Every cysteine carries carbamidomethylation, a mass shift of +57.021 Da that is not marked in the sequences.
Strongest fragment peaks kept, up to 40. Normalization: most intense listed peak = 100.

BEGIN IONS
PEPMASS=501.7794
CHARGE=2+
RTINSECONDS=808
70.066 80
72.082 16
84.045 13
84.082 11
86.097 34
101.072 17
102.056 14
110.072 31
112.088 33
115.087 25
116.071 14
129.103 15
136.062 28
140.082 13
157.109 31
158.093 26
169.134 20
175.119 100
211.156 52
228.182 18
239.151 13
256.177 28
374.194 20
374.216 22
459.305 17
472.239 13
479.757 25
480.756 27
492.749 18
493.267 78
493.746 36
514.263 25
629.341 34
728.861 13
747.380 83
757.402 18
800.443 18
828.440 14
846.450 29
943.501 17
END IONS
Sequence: RVPFEQAR
Confidence in the match: 98%
Formula: C44H71N15O12 | Calculated monoisotopic mass: 1001.5407 Da | Share of listed intensity explained: 62% | Bond coverage: 5 of 7 | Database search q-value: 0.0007 | Measured neutral mass: 1001.544 Da | Order taken from the database: P3-E5
Assigned peaks: P immonium at 70.066 | V immonium at 72.082 | E-H2O immonium at 84.045 | Q immonium at 101.072 | E immonium at 102.056 | R-NH3 immonium at 112.088 | y1-H2O at 157.109 | y1-NH3 at 158.093 | y1 at 175.119 | a2 at 228.182 | b2-NH3 at 239.151 | b2 at 256.177 | y6 2+ at 374.194 | y3 at 374.216 | prec-NH3 2+ at 493.267 | b5 at 629.341 | y6 at 747.380 | b6 at 757.402 | a7 at 800.443 | b7 at 828.440 | y7 at 846.450

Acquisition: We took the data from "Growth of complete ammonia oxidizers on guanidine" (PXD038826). The analysed material came from Candidatus Nitrospira inopinata. Proteolytic enzyme: trypsin. The instrument in this experiment was Q Exactive HF; ions were fragmented by HCD.